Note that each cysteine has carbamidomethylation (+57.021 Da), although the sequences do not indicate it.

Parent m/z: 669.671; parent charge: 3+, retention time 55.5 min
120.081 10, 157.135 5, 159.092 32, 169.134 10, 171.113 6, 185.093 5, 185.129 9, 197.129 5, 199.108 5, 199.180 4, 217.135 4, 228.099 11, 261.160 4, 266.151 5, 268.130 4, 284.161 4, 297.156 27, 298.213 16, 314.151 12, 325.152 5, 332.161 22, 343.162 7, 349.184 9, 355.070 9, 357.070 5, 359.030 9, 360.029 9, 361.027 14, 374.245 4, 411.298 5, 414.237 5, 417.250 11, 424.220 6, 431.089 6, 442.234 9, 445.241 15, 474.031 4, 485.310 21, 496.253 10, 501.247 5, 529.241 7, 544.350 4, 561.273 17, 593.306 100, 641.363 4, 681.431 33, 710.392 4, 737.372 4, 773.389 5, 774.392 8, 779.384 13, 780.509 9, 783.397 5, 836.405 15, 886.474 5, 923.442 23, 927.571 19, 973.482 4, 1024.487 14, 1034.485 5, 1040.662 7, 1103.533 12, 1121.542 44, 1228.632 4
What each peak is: 593.306: y5, 1121.542: y10, 159.092: W immonium, 297.156: y5^2, 923.442: y8, 332.161: y3-17, 561.273: y10^2, 836.405: y7, 1024.487: y9, 779.384: y6, 1103.533: y10-18, 228.099: b3-18, 169.134: int. PV-28, 496.253: y4, 120.081: F immonium, 349.184: y3, 442.234: b5, 774.392: y14-18^2, 529.241: int. PTSGW, 343.162: b4, 424.220: b5-18, 171.113: int. PT-28, 199.108: int. PT, 886.474: b9, 783.397: y14^2, 185.093: int. SP, 197.129: int. PV, 266.151: int. SPV-18, 773.389: b8, 325.152: b4-18, 414.237: a5, 641.363: int. PVPSFL, 284.161: int. SPV, 1228.632: b13, 261.160: int. FL
Shortlist: {"ASSPVPSFLPTSGWPFSSR": "99%"}
Calculated mass: 2005.9898 Da | Bond coverage: 11 of 18 | From protein: Zinc finger and BTB domain-containing protein 46 (ZBTB46, Q86UZ6) | Location: 292-310 | Protein's organism: Homo sapiens | Precursor neutral mass: 2005.991 Da | Residues the ladder does not order: A1-P4, P6-F8, S17-R19

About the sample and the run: Sample species: Homo sapiens. The digestion used trypsin. The peptide ions were fragmented by HCD.